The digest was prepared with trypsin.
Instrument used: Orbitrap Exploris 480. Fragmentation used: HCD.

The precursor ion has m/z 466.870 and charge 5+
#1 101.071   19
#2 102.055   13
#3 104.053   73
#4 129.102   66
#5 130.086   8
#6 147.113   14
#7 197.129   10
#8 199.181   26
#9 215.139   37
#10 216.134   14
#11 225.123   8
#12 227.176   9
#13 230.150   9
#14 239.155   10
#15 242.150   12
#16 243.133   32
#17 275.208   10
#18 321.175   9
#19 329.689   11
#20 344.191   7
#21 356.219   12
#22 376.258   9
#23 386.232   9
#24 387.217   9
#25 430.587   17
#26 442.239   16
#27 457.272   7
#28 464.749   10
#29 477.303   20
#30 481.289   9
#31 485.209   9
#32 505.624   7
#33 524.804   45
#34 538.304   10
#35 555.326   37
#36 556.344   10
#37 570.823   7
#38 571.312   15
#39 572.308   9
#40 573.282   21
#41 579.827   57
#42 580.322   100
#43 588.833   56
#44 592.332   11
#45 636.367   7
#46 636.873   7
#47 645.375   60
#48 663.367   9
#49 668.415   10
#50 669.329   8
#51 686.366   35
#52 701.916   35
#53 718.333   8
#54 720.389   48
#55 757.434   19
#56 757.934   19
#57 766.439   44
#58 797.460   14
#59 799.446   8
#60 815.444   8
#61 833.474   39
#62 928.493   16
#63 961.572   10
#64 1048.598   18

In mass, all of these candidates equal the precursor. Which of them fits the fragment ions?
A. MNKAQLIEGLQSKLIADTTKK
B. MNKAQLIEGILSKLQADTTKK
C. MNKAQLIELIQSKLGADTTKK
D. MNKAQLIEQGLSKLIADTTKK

Option C, MNKAQLIELIQSKLGADTTKK.

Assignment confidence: very high, 99%
Interpreted peaks: 147.113 y1, 275.208 y2, 376.258 y3, 477.303 y4, 239.155 y4²⁺, 592.332 y5, 663.367 y6, 720.389 y7, 833.474 y8, 961.572 y9, 481.289 y9²⁺, 1048.598 y10, 524.804 y10²⁺, 588.833 y11²⁺, 645.375 y12²⁺, 430.587 y12³⁺, 701.916 y13²⁺, 766.439 y14²⁺, 573.282 b5, 686.366 b6, 799.446 b7, 928.493 b8, 464.749 b8²⁺, 129.102 y1-H2O, 130.086 y1-NH3, 230.150 y4-H2O²⁺, 579.827 y11-H2O²⁺, 580.322 y11-NH3²⁺, 636.367 y12-H2O²⁺, 757.434 y14-H2O²⁺, 797.460 b14-NH3²⁺, 199.181 internal-LI-CO, 215.139 internal-IE-CO, 216.134 internal-SK, 225.123 internal-IE-H2O, 227.176 internal-LI, 242.150 internal-QL, 243.133 internal-IE, 344.191 internal-QSK, 356.219 internal-LIE, 442.239 internal-NKAQ, 101.071 Imm-Q, 102.055 Imm-E, 104.053 Imm-M, 636.873 y12-H2O²⁺ isotope, 757.934 y14-H2O²⁺ isotope